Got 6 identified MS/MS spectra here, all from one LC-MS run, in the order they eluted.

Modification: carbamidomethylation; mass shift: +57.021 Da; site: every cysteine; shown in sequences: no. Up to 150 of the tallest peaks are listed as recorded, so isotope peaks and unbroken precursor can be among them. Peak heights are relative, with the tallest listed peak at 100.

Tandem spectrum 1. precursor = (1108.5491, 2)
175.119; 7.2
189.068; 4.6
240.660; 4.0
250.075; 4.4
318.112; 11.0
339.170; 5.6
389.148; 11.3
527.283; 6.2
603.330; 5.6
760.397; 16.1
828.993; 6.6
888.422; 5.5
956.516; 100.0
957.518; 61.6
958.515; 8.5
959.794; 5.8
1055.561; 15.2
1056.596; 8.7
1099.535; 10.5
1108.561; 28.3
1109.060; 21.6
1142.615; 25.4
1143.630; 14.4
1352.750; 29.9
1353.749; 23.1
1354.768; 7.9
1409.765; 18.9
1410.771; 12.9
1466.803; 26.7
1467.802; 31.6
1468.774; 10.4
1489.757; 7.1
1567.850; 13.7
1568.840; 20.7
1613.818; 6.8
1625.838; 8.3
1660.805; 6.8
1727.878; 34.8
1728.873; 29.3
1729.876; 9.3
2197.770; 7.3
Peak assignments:
* 956.52 = y_9+
* 957.52 = y_9+ M+1
* 1727.88 = y_17+
* 1467.80 = y_15+ M+1
* 1352.75 = y_13+
* 1728.87 = y_17+ M+1
* 1466.80 = y_15+
* 1142.62 = y_11+
* 1353.75 = y_13+ M+1
* 1568.84 = y_16+ M+1
* 1409.77 = y_14+
* 760.40 = y_7+
* 1567.85 = y_16+
* 1410.77 = y_14+ M+1
* 389.15 = b_4+
* 318.11 = b_3+
* 1099.54 = precursor-NH3++
* 1729.88 = y_17+ M+2
* 958.52 = y_9+ M+2
* 175.12 = y_1+
* 189.07 = b_2+
Potential peptides:
  GMEAVCTGGPISVPVGEQTLGR selected as M+1 - confident, 99%
Mods: only the fixed ones; Formula: C92H155N27O32S2; Backbone bonds with an ion: 12 of 21; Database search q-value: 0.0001

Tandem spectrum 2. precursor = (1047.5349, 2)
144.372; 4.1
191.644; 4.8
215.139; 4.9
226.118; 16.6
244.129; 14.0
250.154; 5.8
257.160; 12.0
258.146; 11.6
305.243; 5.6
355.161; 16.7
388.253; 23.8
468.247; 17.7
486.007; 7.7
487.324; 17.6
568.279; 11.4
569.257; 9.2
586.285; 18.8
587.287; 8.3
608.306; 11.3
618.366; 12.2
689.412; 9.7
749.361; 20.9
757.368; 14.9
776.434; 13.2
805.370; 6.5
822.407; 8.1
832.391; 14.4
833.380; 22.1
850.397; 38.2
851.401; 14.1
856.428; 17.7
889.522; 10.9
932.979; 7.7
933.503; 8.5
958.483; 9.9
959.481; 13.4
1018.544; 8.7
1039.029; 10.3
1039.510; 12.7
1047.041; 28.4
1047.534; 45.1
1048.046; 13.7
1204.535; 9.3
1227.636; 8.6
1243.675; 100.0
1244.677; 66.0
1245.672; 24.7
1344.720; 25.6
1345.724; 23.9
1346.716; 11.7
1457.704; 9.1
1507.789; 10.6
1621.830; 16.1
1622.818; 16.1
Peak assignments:
* 1243.68 = y_11+
* 1244.68 = y_11+ M+1
* 1047.53 = precursor++ M+1
* 850.40 = b_7+
* 1047.04 = precursor++
* 1344.72 = y_12+
* 1245.67 = y_11+ M+2
* 1345.72 = y_12+ M+1
* 388.25 = y_3+
* 833.38 = b_7-NH3+
* 586.29 = b_5+
* 468.25 = internal PQEI
* 487.32 = y_4+
* 355.16 = internal PQE
* 226.12 = internal PQ
* 1621.83 = y_14+
* 832.39 = b_7-H2O+
* 851.40 = b_7+ M+1
* 244.13 = internal DK
* 776.43 = y_7+
* 618.37 = y_5+
* 257.16 = y_2-H2O+
* 1346.72 = y_12+ M+2
* 258.15 = y_2-NH3+
* 568.28 = b_5-H2O+
* 889.52 = y_8+
* 1507.79 = y_13+
* 689.41 = y_6+
* 1204.54 = b_10+
* 569.26 = b_5-NH3+
* 1457.70 = b_13-H2O+
* 587.29 = b_5+ M+1
* 822.41 = a_7+
* 932.98 = y_16++
Potential peptides:
  IDDKNYTPQEISAMVLQK selected as M+1 - confident, 99%
Mods: none; Formula: C91H149N23O31S; Backbone bonds with an ion: 11 of 17; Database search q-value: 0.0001

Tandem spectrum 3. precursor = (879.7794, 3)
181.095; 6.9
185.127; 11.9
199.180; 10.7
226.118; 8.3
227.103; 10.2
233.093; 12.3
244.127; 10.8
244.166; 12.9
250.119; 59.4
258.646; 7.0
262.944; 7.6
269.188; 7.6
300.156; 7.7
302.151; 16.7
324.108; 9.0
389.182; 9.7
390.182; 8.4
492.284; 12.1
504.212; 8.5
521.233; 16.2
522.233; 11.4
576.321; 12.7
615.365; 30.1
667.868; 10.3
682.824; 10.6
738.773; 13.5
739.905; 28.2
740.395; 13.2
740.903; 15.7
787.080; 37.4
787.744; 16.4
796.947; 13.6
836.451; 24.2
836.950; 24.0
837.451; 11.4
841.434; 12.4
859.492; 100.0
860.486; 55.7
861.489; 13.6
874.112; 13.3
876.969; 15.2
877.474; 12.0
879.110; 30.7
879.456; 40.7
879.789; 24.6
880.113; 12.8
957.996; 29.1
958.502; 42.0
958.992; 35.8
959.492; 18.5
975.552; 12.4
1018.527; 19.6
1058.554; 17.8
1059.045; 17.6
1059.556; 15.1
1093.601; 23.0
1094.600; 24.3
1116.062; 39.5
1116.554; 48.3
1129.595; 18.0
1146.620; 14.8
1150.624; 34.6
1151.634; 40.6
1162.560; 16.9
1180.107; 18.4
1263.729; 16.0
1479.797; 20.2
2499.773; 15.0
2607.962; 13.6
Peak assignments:
* 859.49 = y_7+
* 250.12 = a_2+
* 958.50 = y_17++ M+1
* 1151.63 = y_10+ M+1
* 1116.06 = b_20++
* 1150.62 = y_10+
* 879.11 = precursor+++
* 615.37 = y_5+
* 958.00 = y_17++
* 739.91 = y_14++
* 1094.60 = y_9+ M+1
* 1093.60 = y_9+
* 521.23 = b_4+
* 1263.73 = y_11+
* 522.23 = b_4+ M+1
* 667.87 = y_12++
* 389.18 = b_3-NH3+
* 504.21 = b_4-NH3+
Potential peptides:
  NYKDSIYCIGSALGPHPFPLMVR selected as M+2 - fairly confident, 90%
Mods: only the fixed ones; Formula: C120H183N31O32S2; Backbone bonds with an ion: 10 of 22; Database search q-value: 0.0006

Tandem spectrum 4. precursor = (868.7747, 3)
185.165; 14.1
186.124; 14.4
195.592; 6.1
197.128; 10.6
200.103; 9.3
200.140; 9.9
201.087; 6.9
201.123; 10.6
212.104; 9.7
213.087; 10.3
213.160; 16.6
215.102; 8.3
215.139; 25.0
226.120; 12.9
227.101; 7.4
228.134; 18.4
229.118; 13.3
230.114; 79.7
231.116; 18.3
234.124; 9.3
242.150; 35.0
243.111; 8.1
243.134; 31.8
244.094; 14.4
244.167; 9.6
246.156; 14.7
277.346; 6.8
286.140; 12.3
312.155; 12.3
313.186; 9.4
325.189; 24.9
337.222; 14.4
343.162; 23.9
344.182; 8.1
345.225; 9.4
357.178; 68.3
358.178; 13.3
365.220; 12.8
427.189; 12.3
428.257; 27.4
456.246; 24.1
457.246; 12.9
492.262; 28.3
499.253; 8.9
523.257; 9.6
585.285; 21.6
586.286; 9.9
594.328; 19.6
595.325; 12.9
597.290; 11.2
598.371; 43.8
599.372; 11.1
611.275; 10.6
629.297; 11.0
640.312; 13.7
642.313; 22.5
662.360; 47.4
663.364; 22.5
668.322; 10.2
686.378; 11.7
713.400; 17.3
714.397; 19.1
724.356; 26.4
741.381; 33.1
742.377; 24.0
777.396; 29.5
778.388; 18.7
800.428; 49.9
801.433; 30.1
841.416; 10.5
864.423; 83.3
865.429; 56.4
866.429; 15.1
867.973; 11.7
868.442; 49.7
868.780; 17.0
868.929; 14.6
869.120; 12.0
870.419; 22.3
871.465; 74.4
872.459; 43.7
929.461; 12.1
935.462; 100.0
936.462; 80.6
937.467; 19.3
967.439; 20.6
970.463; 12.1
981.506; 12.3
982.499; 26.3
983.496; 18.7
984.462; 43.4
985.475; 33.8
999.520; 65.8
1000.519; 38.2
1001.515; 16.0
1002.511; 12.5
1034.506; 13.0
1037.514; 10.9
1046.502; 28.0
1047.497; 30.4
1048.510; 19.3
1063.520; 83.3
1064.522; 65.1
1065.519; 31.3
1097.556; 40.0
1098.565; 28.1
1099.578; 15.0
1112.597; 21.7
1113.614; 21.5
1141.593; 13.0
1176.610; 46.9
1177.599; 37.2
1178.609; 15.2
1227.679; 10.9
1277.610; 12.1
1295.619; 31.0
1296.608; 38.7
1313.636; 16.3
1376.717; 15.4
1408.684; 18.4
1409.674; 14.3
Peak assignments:
* 935.46 = y_9+
* 864.42 = y_8+
* 1063.52 = y_10+
* 936.46 = y_9+ M+1
* 871.47 = y_9-CH4SO+
* 357.18 = b_3+
* 999.52 = y_10-CH4SO+
* 1064.52 = y_10+ M+1
* 865.43 = y_8+ M+1
* 800.43 = y_8-CH4SO+
* 662.36 = y_6+
* 1176.61 = y_11+
* 598.37 = y_6-CH4SO+
* 984.46 = b_9+
* 1097.56 = b_10+
* 1296.61 = b_12-NH3+
* 1000.52 = y_10-CH4SO+ M+1
* 242.15 = internal IQ
* 741.38 = b_7+
* 243.13 = b_2+
* 1065.52 = y_10+ M+2
* 1295.62 = b_12-H2O+
* 1047.50 = y_10-NH3+ M+1
* 801.43 = y_8-CH4SO+ M+1
* 777.40 = y_7+
* 492.26 = y_4+
* 1098.57 = b_10+ M+1
* 1046.50 = y_10-NH3+
* 724.36 = b_7-NH3+
* 215.14 = a_2+
* 456.25 = b_4+
* 343.16 = internal ENV
* 642.31 = b_6+
* 663.36 = y_6+ M+1
* 870.42 = b_8+
* 585.29 = b_5+
* 967.44 = b_9-NH3+
* 1048.51 = y_10-NH3+ M+2
* 937.47 = y_9+ M+2
* 714.40 = y_7-CH4SO+ M+1
* 228.13 = internal NI
* 1408.68 = b_13-H2O+
* 713.40 = y_7-CH4SO+
* 1313.64 = b_12+
* 1001.52 = y_10-CH4SO+ M+2
* 1376.72 = y_13+
* 866.43 = y_8+ M+2
* 1099.58 = b_10+ M+2
* 246.16 = y_2+
* 244.09 = internal EN
* 229.12 = internal VE
* 358.18 = b_3+ M+1
* 457.25 = b_4+ M+1
* 1002.51 = y_10-CH4SO+ M+3
* 286.14 = internal VEG
* 599.37 = y_6-CH4SO+ M+1
* 201.12 = internal SI
* 200.14 = internal NI-CO
* 586.29 = b_5+ M+1
* 523.26 = y_10-H2O++
* 345.23 = y_3+
* 313.19 = internal IQA
* 200.10 = internal QA
Potential peptides:
  IENVEGVENIESIIQASDGIM[Oxidation]VAR selected as M+2 - confident, 99%
Mods: oxidation on M21; Formula: C109H184N30O41S; Backbone bonds with an ion: 20 of 23; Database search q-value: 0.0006

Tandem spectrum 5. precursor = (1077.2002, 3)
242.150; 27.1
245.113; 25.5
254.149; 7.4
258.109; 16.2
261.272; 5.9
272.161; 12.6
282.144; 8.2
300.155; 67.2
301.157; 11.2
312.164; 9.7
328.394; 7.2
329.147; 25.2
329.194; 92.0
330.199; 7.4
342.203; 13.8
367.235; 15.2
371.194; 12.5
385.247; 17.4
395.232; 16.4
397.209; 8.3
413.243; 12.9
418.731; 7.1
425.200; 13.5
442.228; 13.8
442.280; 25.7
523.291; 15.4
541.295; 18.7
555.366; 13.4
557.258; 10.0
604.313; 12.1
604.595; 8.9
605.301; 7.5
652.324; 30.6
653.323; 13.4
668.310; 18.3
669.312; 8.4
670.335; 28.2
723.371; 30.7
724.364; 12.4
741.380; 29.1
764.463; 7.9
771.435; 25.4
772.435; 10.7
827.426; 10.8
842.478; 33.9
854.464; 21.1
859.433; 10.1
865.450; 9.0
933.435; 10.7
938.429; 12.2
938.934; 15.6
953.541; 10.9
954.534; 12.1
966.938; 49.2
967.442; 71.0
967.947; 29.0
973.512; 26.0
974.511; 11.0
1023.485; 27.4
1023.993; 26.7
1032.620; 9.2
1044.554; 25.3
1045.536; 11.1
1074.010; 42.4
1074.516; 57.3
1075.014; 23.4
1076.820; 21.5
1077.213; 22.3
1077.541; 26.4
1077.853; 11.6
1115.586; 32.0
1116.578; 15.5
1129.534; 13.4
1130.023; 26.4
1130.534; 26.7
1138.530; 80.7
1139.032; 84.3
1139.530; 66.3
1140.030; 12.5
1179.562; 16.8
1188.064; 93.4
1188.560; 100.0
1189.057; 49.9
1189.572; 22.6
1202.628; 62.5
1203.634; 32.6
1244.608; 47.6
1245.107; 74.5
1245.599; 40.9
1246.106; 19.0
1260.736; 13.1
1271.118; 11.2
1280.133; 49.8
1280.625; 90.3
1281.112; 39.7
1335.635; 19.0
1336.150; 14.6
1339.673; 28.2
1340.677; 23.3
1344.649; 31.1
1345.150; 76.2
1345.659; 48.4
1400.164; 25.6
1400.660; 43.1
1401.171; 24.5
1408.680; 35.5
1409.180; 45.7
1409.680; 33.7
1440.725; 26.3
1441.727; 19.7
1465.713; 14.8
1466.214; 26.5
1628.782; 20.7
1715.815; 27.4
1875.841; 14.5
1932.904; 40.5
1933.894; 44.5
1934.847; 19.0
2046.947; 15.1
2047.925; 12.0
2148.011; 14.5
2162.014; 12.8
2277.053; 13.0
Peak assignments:
* 1188.56 = y_23++ M+1
* 1188.06 = y_23++
* 329.19 = y_3+
* 1280.63 = y_25++ M+1
* 1139.03 = y_22++ M+1
* 1138.53 = y_22++
* 1345.15 = y_26++ M+1
* 1245.11 = y_24++ M+1
* 967.44 = y_19++ M+1
* 300.16 = b_3+
* 1139.53 = y_22++ M+2
* 1202.63 = y_12+
* 1074.52 = y_21++ M+1
* 1189.06 = y_23++ M+2
* 1280.13 = y_25++
* 966.94 = y_19++
* 1345.66 = y_26++ M+2
* 1244.61 = y_24++
* 1409.18 = y_27++ M+1
* 1933.89 = y_19+ M+1
* 1400.66 = y_27-NH3++ M+1
* 1074.01 = y_21++
* 1245.60 = y_24++ M+2
* 1932.90 = y_19+
* 1408.68 = y_27++
* 842.48 = y_8+
* 1409.68 = y_27++ M+2
* 1203.63 = y_12+ M+1
* 1115.59 = y_11+
* 1344.65 = y_26++
* 723.37 = b_7-H2O+
* 652.32 = b_6-H2O+
* 741.38 = b_7+
* 967.95 = y_19++ M+2
* 670.34 = b_6+
* 1339.67 = y_13+
* 1023.49 = y_20++
* 1715.82 = y_17+
* 242.15 = internal IQ
* 1130.53 = y_22-NH3++ M+1
* 1023.99 = y_20++ M+1
* 1130.02 = y_22-NH3++
* 1440.73 = y_14+
* 973.51 = y_9+
* 442.28 = y_4+
* 1400.16 = y_27-NH3++
* 771.44 = y_7+
* 1044.55 = y_10+
* 329.15 = internal QEA
* 1401.17 = y_27-NH3++ M+2
* 1075.01 = y_21++ M+2
* 1340.68 = y_13+ M+1
* 854.46 = b_8+
* 1628.78 = y_16+
* 1441.73 = y_14+ M+1
* 1246.11 = y_24++ M+3
* 1335.64 = y_26-H2O++
* 541.30 = b_5+
* 385.25 = a_4+
* 1179.56 = y_23-NH3++
* 395.23 = b_4-H2O+
* 258.11 = internal QE
* 938.93 = y_18++ M+1
* 523.29 = b_5-H2O+
* 1875.84 = y_18+
* 342.20 = internal LVE
* 442.23 = internal IQEA
* 653.32 = b_6-H2O+ M+1
* 555.37 = y_5+
* 1129.53 = y_22-H2O++
* 413.24 = b_4+
* 272.16 = a_3+
* 371.19 = internal IQE
* 1140.03 = y_22++ M+3
* 724.36 = b_7-NH3+
* 938.43 = y_18++
* 301.16 = b_3+ M+1
* 1271.12 = y_25-H2O++
* 974.51 = y_9+ M+1
* 953.54 = b_9+
* 772.44 = y_7+ M+1
* 312.16 = y_3-NH3+
* 282.14 = b_3-H2O+
* 330.20 = y_3+ M+1
Potential peptides:
  EGIIQEALVETIGCSGMTHSAAMASEILPGR selected as M+1 - confident, 99%
Mods: only the fixed ones; Formula: C135H226N38O47S3; Backbone bonds with an ion: 24 of 30; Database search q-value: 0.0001

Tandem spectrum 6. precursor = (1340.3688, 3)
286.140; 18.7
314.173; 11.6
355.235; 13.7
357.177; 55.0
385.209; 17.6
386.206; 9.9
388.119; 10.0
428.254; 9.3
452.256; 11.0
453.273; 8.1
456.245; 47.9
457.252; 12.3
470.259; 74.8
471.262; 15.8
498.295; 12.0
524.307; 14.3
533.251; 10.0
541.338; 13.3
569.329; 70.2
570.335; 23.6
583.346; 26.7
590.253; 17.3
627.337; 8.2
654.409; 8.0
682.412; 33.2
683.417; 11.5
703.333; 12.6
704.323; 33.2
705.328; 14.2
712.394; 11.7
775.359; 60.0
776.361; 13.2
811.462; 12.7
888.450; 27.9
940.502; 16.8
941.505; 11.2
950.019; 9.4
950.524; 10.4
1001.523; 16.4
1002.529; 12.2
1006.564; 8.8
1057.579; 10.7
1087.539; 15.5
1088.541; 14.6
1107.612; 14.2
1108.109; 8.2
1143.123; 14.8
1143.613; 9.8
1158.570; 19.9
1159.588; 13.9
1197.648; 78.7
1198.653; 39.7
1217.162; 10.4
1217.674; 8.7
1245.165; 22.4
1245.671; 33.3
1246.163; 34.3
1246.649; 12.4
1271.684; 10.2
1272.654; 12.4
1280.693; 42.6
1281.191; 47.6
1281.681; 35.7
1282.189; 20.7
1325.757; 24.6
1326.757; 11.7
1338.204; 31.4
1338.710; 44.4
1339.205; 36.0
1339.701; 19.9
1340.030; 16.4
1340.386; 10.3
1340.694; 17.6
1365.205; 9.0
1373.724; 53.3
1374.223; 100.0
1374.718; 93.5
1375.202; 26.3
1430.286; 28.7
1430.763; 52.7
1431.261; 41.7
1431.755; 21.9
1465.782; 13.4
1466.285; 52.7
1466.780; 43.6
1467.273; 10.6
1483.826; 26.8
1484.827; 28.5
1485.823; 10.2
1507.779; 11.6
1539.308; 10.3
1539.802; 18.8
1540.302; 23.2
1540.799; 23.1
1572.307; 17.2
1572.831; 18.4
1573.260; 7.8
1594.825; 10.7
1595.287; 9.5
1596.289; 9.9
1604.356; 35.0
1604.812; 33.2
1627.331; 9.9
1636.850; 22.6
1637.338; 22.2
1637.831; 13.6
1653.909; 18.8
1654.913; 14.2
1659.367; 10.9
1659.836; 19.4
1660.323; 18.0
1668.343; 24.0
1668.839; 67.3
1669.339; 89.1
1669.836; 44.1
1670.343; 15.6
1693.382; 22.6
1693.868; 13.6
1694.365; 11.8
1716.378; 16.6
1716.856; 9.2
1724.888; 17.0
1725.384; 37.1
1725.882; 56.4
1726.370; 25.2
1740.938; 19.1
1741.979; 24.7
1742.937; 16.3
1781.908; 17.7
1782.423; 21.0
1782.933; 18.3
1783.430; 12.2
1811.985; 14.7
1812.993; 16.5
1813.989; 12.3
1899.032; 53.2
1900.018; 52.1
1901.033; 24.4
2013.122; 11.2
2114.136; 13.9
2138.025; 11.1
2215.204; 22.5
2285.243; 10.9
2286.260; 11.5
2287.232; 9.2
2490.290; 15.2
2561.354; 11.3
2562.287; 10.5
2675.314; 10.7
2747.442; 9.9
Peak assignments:
* 1374.22 = y_28++ M+1
* 1374.72 = y_28++ M+2
* 1669.34 = y_33++ M+2
* 1197.65 = y_11+
* 569.33 = b_6+
* 1668.84 = y_33++ M+1
* 775.36 = y_7+
* 1725.88 = y_34++ M+2
* 357.18 = internal DVAA
* 1373.72 = y_28++
* 1899.03 = y_19+
* 1466.29 = y_30++ M+1
* 456.25 = b_5+
* 1281.19 = y_26++ M+1
* 1338.71 = y_27++ M+1
* 1669.84 = y_33++ M+3
* 1466.78 = y_30++ M+2
* 1280.69 = y_26++
* 1198.65 = y_11+ M+1
* 1725.38 = y_34++ M+1
* 1339.21 = y_27++ M+2
* 1246.16 = y_25++ M+2
* 1245.67 = y_25++ M+1
* 682.41 = b_7+
* 704.32 = y_6+
* 1338.20 = y_27++
* 1430.29 = y_29++
* 1484.83 = y_14+ M+1
* 888.45 = y_8+
* 1483.83 = y_14+
* 1726.37 = y_34++ M+3
* 1325.76 = y_12+
* 1668.34 = y_33++
* 570.34 = b_6+ M+1
* 1540.30 = y_31++ M+2
* 1540.80 = y_31++ M+3
* 1245.17 = y_25++
* 1339.70 = precursor+++
* 1158.57 = b_11+
* 1659.84 = y_33-NH3++
* 1740.94 = y_17+
* 1539.80 = y_31++ M+1
* 1653.91 = y_16+
* 286.14 = internal DVA
* 385.21 = b_4+
* 1724.89 = y_34++
* 940.50 = b_9+
* 1716.38 = y_34-NH3++
* 1812.99 = y_18+ M+1
* 1340.03 = precursor+++ M+1
* 1001.52 = y_9+
* 1742.94 = b_36++
* 1087.54 = b_10+
* 1143.12 = y_23++
* 1811.99 = y_18+
* 1088.54 = b_10+ M+1
* 705.33 = y_6+ M+1
* 1654.91 = y_16+ M+1
* 1107.61 = y_22++
* 355.24 = internal VAAL
* 1465.78 = y_30++
* 541.34 = a_6+
* 776.36 = y_7+ M+1
* 811.46 = b_8+
* 1813.99 = y_18+ M+2
* 457.25 = b_5+ M+1
* 1002.53 = y_9+ M+1
* 1326.76 = y_12+ M+1
* 314.17 = b_3+
* 683.42 = b_7+ M+1
* 2286.26 = y_23+ M+1
* 941.51 = b_9+ M+1
* 2285.24 = y_23+
* 1659.37 = y_33-H2O++
* 1594.83 = y_32-H2O++
* 1467.27 = y_30++ M+3
* 950.52 = y_19++ M+1
* 1539.31 = y_31++
* 1485.82 = y_14+ M+2
* 1271.68 = y_26-H2O++
* 533.25 = y_4+
* 386.21 = y_3-H2O+
* 1595.29 = y_32-NH3++
* 950.02 = y_19++
* 428.25 = a_5+
* 1365.21 = y_28-NH3++
* 1006.56 = y_20++
* 1108.11 = y_22++ M+1
Potential peptides:
  VDVAALIEEM[Oxidation]AIADAGFATTISASGLGTKPVLIAGNEEQK selected as M+2 - confident, 99%
Mods: oxidation on M10; Formula: C175H290N44O61S; Backbone bonds with an ion: 28 of 39; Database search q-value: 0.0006

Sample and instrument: Species in the dataset: Anaerostipes caccae and Pseudoramibacter alactolyticus. Conditions of this sample: material: cells; time: mid-exponential phase. The sample was digested using trypsin. The spectra come from Q Exactive, and fragmentation was by HCD.